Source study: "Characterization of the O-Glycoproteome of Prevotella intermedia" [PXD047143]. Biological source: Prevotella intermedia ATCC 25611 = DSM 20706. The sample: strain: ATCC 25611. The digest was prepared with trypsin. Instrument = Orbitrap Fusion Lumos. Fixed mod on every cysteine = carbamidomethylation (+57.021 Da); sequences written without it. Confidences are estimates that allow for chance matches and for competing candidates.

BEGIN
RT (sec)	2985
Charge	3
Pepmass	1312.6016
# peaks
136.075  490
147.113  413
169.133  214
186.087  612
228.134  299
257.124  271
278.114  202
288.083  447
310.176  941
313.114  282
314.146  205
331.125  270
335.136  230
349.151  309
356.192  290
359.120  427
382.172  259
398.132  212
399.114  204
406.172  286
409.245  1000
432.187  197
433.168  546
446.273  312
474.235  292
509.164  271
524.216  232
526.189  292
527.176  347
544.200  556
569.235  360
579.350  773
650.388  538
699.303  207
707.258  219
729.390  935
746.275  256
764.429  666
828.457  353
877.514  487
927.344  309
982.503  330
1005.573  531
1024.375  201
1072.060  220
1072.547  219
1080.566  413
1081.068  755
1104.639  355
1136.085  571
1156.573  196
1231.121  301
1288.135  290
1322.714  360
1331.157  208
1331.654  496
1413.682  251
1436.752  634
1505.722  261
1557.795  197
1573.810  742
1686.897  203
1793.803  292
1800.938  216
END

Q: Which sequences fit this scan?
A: N(+0.98)DGAGQYGYNAYSNGDQPVYNIHNSMVQLNAGIVYK
Confidence: 98%

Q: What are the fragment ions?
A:
ion	m/z
y3	409.245
y2	310.176
y5	579.350
y19^2+ isotope	1081.068
y14	1573.810
y7	764.429
y13	1436.752
int. GQ	186.087
y20-17^2+	1136.085
b6	544.200
y6	650.388
y9	1005.573
y24^2+ isotope	1331.654
Y immonium	136.075
y8	877.514
b3	288.083
b4	359.120
y1	147.113
y19^2+	1080.566
y12	1322.714
y10	1104.639
b6-17	527.176
y17^2+	982.503
int. GQY	349.151
b9	927.344
int. NI	228.134
b6-18	526.189
int. PVYN	474.235
int. QLN	356.192
int. GQYG	406.172
int. AGQ	257.124
a4	331.125
b8-18	746.275
int. GYN	335.136
y19-17^2+	1072.060
b7	707.258
y16	1800.938
b5-18	398.132
y24^2+	1331.157
int. GAGQ	314.146
b5-17	399.114
y15	1686.897
int. YN	278.114

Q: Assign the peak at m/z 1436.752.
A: At m/z 1436.752 the ion is y13, which denotes the last 13 residues (NSMVQLNAGIVYK), charge 1+.

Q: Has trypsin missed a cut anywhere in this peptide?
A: No site was missed.

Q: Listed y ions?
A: y1, y2, y3, y5, y6, y7, y8, y9, y10, y12, y13, y14, y15, y16, y17, y19 and y24.

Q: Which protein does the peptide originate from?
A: Major outer membrane protein OmpA (PI172_1321, A0AAD1F7C5), residues 207 to 242 (shared; other genes: 11).